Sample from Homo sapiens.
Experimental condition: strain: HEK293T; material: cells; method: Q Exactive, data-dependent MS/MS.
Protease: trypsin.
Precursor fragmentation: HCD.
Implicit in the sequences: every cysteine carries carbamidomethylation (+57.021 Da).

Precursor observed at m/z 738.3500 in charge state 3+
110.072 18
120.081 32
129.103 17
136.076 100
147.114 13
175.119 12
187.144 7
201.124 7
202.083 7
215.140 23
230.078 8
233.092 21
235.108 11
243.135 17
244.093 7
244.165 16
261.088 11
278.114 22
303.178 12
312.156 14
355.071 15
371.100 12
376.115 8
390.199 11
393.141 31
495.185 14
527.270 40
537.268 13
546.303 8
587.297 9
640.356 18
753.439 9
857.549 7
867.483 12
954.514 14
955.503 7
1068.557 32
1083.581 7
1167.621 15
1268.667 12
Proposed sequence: YNDFGNSFTVNSNLISHQR
Assignment confidence: 99%
Molecular formula: C96H141N29O32
Calculated monoisotopic mass: 2212.0297 Da
Matched intensity: 65%
Bonds covered: 12 of 18
Protein: Zinc finger protein 3 (ZNF3, P17036)
Protein's organism: Homo sapiens
Measured neutral mass: 2212.028 Da
Annotated peaks: 110.072 (H immonium); 120.081 (F immonium); 136.076 (Y immonium); 175.119 (y1); 201.124 (TV internal); 202.083 (NS internal); 230.078 (ND internal); 235.108 (SF internal); 261.088 (b2-NH3); 278.114 (b2); 303.178 (y2); 376.115 (b3-NH3); 393.141 (b3); 527.270 (y4); 640.356 (y5); 753.439 (y6); 867.483 (y7); 954.514 (y8); 1068.557 (y9); 1167.621 (y10); 1268.667 (y11)